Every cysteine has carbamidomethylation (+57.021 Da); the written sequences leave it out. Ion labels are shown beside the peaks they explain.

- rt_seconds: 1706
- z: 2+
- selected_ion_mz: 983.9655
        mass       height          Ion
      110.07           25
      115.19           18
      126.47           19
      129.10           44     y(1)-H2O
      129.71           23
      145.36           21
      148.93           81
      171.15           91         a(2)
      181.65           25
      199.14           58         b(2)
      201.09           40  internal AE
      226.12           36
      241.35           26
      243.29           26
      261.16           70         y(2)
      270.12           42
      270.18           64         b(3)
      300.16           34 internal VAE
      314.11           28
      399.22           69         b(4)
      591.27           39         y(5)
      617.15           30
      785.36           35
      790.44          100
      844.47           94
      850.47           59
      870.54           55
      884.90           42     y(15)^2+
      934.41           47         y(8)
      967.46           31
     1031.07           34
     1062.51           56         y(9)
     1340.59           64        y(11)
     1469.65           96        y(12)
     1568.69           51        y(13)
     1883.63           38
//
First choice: VVAEVEYDKDLDNTDNK - very high, 99%
Chemical formula: C83H131N21O34
Error: -0.1 ppm
Bonds covered: 9 of 16
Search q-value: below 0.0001
Precursor neutral mass: 1965.916 Da

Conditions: Organism of origin: Prevotella intermedia ATCC 25611 = DSM 20706. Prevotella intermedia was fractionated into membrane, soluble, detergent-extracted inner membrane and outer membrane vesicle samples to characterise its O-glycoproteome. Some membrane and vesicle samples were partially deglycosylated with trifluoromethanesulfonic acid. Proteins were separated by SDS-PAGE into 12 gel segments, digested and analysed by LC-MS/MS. Sample conditions: strain: ATCC 25611. Digest: trypsin. Spectra were acquired on Orbitrap Fusion Lumos.